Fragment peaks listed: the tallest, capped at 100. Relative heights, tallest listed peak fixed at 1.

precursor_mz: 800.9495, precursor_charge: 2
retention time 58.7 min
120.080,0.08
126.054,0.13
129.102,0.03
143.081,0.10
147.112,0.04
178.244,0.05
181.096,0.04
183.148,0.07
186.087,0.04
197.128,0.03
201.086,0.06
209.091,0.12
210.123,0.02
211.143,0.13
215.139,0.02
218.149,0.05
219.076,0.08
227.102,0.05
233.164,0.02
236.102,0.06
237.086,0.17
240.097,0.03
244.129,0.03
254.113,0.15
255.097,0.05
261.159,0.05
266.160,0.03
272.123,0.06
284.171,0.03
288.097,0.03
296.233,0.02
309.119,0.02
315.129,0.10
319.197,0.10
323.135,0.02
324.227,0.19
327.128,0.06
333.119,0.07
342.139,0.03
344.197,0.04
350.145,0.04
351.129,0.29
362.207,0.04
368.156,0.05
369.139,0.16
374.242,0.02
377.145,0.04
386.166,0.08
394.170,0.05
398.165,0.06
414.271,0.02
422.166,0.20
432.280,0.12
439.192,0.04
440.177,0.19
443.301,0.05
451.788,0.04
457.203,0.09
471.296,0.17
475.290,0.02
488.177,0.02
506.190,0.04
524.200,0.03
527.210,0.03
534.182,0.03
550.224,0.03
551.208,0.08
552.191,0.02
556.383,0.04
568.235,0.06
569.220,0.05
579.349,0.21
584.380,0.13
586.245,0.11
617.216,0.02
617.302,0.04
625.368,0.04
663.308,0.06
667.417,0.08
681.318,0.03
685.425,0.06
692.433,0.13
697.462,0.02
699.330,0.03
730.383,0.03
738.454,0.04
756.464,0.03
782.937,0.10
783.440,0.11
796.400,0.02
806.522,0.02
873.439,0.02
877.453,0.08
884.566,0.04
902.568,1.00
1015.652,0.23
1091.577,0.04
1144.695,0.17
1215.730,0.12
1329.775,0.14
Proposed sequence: (ac)-QTNAEIPIIFLTAK
Estimated probability: 75%
Peaks accounted for: {"immonium F": 120.080, "y1-18": 129.102, "a1": 143.081, "y1": 147.112, "internal IP-28": 183.148, "internal NA": 186.087, "internal LT-18": 197.128, "internal AE": 201.086, "internal IP": 211.143, "internal LT": 215.139, "y2": 218.149, "internal IF-28": 233.164, "a2": 244.129, "b2-18": 254.113, "b2-17": 255.097, "internal IF": 261.159, "b2": 272.123, "internal NAE": 315.129, "y3": 319.197, "internal IPI": 324.227, "internal FLT-18": 344.197, "internal FLT": 362.207, "b3-18": 368.156, "b3-17": 369.139, "internal IIF": 374.242, "b3": 386.166, "y4-18": 414.271, "y4": 432.280, "b4-18": 439.192, "b4-17": 440.177, "y8(2+)": 451.788, "b4": 457.203, "internal PIIF": 471.296, "internal IFLT": 475.290, "b5-18": 568.235, "b5-17": 569.220, "y5": 579.349, "internal PIIFL": 584.380, "b5": 586.245, "b6-18": 681.318, "internal PIIFLT": 685.425, "y6": 692.433, "b6": 699.330, "y8-18": 884.566, "y8": 902.568, "y9": 1015.652, "y10": 1144.695, "y11": 1215.730, "y12": 1329.775}

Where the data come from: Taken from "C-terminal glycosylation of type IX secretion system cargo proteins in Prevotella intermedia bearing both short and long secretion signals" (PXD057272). Sample species: Prevotella intermedia ATCC 25611 = DSM 20706. Sample details: strain: ATCC 25611; medium: brain-heart infusion and tryptic soy broth with hemin, vitamin K and cysteine; time: 24 h growth. Digestion enzyme: trypsin. The data come from Orbitrap Fusion Lumos.